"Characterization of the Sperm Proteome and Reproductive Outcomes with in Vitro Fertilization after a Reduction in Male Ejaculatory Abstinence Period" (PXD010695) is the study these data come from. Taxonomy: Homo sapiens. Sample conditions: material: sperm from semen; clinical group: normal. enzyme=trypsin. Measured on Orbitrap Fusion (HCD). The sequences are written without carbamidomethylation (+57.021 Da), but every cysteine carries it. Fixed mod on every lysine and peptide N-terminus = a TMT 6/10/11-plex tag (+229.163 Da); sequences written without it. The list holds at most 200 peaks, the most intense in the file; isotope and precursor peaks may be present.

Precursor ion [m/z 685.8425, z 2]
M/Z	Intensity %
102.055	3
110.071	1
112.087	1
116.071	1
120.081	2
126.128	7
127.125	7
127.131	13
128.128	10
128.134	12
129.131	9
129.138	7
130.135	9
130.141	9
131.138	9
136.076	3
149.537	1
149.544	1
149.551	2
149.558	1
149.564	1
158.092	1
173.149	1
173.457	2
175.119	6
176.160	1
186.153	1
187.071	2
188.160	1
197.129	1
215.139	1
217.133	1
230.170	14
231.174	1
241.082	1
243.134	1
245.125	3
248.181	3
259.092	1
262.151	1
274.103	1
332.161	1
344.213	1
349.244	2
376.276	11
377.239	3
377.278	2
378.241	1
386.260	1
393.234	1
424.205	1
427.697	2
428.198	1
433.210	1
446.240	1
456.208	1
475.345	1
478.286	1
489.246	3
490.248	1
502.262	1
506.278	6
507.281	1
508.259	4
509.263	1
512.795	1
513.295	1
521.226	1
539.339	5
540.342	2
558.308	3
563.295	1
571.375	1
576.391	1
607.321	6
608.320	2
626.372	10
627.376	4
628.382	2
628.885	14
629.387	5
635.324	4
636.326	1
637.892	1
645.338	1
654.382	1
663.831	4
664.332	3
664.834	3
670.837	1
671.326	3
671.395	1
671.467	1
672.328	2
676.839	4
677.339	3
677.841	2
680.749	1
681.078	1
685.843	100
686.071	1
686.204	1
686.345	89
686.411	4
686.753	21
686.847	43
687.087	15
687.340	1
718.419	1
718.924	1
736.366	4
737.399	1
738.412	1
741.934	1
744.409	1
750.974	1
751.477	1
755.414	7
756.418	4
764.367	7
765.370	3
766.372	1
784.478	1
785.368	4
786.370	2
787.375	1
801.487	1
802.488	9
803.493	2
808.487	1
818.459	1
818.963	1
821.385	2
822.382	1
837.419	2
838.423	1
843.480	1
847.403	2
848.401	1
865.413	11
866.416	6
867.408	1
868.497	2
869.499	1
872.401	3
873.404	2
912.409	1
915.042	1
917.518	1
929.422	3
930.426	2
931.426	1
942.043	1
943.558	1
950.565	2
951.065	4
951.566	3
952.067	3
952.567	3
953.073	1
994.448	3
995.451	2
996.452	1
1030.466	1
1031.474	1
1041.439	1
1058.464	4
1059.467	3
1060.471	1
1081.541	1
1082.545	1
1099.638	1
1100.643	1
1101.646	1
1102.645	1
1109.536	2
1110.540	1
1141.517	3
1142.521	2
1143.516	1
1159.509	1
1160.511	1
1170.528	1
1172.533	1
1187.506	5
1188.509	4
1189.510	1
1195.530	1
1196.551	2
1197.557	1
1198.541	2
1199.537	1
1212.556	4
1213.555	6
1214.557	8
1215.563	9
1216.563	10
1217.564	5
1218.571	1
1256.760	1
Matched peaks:
m/z 175.119: y(1)
m/z 262.151: y(2)
m/z 607.321: y(5)
m/z 736.366: y(6)
m/z 433.210: y(7) 2+
m/z 994.448: y(8)
m/z 377.239: b(1)
m/z 506.278: b(2)
m/z 635.324: b(3)
m/z 764.367: b(4)
m/z 865.413: b(5)
m/z 1109.536: b(7)
m/z 158.092: y(1)-NH3
m/z 245.125: y(2)-NH3
m/z 489.246: y(4)-NH3
m/z 424.205: y(7)-H2O 2+
m/z 847.403: b(5)-H2O
m/z 349.244: a(1)
m/z 478.286: a(2)
m/z 837.419: a(5)
m/z 1081.541: a(7)
m/z 676.839: parent-H2O 2+
m/z 685.843: parent 2+
m/z 332.161: int(PFS)
m/z 102.055: imm(E)
m/z 112.087: imm(R-NH3)
m/z 120.081: imm(F)
m/z 230.170: tag ion
m/z 126.128: tag reporter
m/z 127.125: tag reporter
m/z 127.131: tag reporter
m/z 128.128: tag reporter
m/z 128.134: tag reporter
m/z 129.131: tag reporter
m/z 129.138: tag reporter
m/z 130.135: tag reporter
m/z 130.141: tag reporter
m/z 131.138: tag reporter
m/z 231.174: tag ion iso1
m/z 378.241: b(1) iso1
m/z 490.248: y(4)-NH3 iso1
m/z 507.281: b(2) iso1
m/z 608.320: y(5) iso1
m/z 636.326: b(3) iso1
m/z 677.339: parent-H2O 2+ iso1
m/z 677.841: parent-H2O 2+ iso2
m/z 686.345: parent 2+ iso1
m/z 686.847: parent 2+ iso2
m/z 765.370: b(4) iso1
m/z 766.372: b(4) iso2
m/z 838.423: a(5) iso1
m/z 848.401: b(5)-H2O iso1
m/z 866.416: b(5) iso1
m/z 995.451: y(8) iso1
m/z 996.452: y(8) iso2
m/z 1082.545: a(7) iso1
m/z 1110.540: b(7) iso1
First choice: FEEETPFSR
Confidence in the match: 99%
Modifications: only the fixed ones; Calculated monoisotopic mass: 1369.6717 Da; Precursor error: -0.9 ppm; Share of listed intensity explained: 58%; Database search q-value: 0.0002; Source protein: Insulin-like peptide INSL6 (INSL6, Q9Y581); Location: 55-63; Species: Homo sapiens; Observed mass: 1369.670 Da